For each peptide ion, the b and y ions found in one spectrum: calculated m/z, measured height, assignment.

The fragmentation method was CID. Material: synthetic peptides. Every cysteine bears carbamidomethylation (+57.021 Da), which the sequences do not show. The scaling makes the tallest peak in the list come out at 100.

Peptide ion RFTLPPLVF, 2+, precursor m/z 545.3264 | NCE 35
Peak: 462.787, Intensity: 100 [b8++]
Peak: 924.567, Intensity: 12 [b8]
Peak: 825.498, Intensity: 11 [b7]
Peak: 518.309, Intensity: 8 [b4]
Peak: 572.344, Intensity: 7 [y5]
Peak: 413.253, Intensity: 6 [b7++]
Peak: 166.086, Intensity: 4 [y1]
Peak: 265.155, Intensity: 4 [y2]
Peak: 356.711, Intensity: 2 [b6++]
Peak: 259.658, Intensity: 1 [b4++]

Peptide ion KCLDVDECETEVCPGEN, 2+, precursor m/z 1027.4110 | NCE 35
Peak: 1478.614, Intensity: 100 [b12]
Peak: 1638.644, Intensity: 98 [b13]
Peak: 416.178, Intensity: 58 [y4]
Peak: 576.208, Intensity: 58 [y5]
Peak: 961.384, Intensity: 39 [b16++]
Peak: 1379.545, Intensity: 22 [b11]
Peak: 1149.455, Intensity: 15 [b9]
Peak: 1250.503, Intensity: 15 [b10]
Peak: 860.382, Intensity: 13 [b7]
Peak: 731.339, Intensity: 10 [b6]
Peak: 616.312, Intensity: 9 [b5]
Peak: 905.367, Intensity: 8 [y8]
Peak: 1194.440, Intensity: 8 [y10]
Peak: 675.277, Intensity: 5 [y6]
Peak: 1438.510, Intensity: 5 [y12]
Peak: 804.319, Intensity: 4 [y7]
Peak: 896.863, Intensity: 4 [b15++]
Peak: 1323.483, Intensity: 4 [y11]
Peak: 517.244, Intensity: 3 [b4]
Peak: 819.826, Intensity: 3 [b13++]
Peak: 402.217, Intensity: 1 [b3]
Peak: 1537.578, Intensity: 1 [y13]

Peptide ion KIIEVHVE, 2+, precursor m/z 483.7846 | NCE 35
Peak: 612.299, Intensity: 100 [y5]
Peak: 355.270, Intensity: 76 [b3]
Peak: 819.509, Intensity: 17 [b7]
Peak: 410.258, Intensity: 12 [b7++]
Peak: 725.383, Intensity: 9 [y6]
Peak: 148.060, Intensity: 6 [y1]
Peak: 242.186, Intensity: 4 [b2]
Peak: 419.737, Intensity: 2 [y7++]
Peak: 838.467, Intensity: 1 [y7]

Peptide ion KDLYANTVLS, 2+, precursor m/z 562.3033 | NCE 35
Peak: 509.782, Intensity: 100 [b9++]
Peak: 905.473, Intensity: 93 [b8]
Peak: 453.240, Intensity: 32 [b8++]
Peak: 219.134, Intensity: 20 [y2]
Peak: 533.293, Intensity: 18 [y5]
Peak: 1018.557, Intensity: 16 [b9]
Peak: 520.277, Intensity: 10 [b4]
Peak: 591.314, Intensity: 10 [b5]
Peak: 705.357, Intensity: 6 [b6]
Peak: 806.404, Intensity: 6 [b7]
Peak: 604.330, Intensity: 5 [y6]
Peak: 419.250, Intensity: 4 [y4]
Peak: 357.213, Intensity: 3 [b3]
Peak: 403.706, Intensity: 3 [b7++]
Peak: 767.393, Intensity: 3 [y7]
Peak: 318.202, Intensity: 1 [y3]